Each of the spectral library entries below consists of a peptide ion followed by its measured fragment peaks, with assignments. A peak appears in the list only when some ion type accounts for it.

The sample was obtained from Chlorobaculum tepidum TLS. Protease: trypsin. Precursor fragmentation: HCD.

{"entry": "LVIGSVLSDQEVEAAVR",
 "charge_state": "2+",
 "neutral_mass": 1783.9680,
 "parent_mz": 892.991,
 "mz_array": [185.165,213.159,226.118,240.134,244.129,258.145,274.186,357.213,383.263,416.261,442.302,452.287,470.298,545.304,551.353,644.373,884.449,901.474,1016.502,1103.531,1216.615,1315.681,1402.715,1459.736,1572.816,1573.825],
 "intensity_array": [62,47,20,21,10,18,7,18,7,27,8,12,14,16,9,20,10,47,26,100,82,14,14,43,11,13],
 "ann": ["a2","b2","internal-GSV-H2O","internal-IGS-H2O","internal-GSV","internal-IGS","y2","internal-VIGS","b4","y4","a5","b5-H2O","b5","y5","b6-H2O","y6","y8-NH3","y8","y9","y10","y11","y12","y13","y14","y15","y15 isotope"]}
Estimated probability: 99%